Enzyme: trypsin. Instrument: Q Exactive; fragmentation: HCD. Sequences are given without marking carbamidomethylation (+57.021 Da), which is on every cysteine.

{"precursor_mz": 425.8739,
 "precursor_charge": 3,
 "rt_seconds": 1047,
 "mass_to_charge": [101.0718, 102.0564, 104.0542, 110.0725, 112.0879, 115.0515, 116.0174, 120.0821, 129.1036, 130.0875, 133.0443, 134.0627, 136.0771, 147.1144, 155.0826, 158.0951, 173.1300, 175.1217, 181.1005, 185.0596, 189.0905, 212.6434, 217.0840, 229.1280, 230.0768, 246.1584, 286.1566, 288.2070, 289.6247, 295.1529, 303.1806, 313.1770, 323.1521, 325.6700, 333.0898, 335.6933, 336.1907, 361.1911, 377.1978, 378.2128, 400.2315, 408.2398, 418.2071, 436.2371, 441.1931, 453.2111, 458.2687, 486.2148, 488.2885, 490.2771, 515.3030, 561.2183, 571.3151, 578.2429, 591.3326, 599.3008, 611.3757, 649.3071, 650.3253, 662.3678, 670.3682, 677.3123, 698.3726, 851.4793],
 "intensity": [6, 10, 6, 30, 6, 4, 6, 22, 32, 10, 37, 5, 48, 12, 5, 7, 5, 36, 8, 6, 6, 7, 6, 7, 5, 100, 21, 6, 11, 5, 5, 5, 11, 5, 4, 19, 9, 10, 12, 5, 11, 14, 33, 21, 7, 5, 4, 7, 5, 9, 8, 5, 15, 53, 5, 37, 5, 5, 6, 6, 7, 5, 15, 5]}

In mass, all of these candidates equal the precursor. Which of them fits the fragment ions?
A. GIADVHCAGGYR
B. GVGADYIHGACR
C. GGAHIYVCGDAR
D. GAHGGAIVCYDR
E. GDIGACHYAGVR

Candidate C, GGAHIYVCGDAR.

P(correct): 0.99
Explained peaks:
y1	175.12
y2	246.16
y3	361.19
y3^2	181.10
y4	418.21
y5	578.24
y5^2	289.62
y6	677.31
b2	115.05
b4	323.15
b5	436.24
b6	599.30
b7	698.37
y5-NH3	561.22
a3	158.10
a4	295.15
a5	408.24
internal CGD	333.09
H immonium	110.07
R-NH3 immonium	112.09
C(cam) immonium	133.04
Y immonium	136.08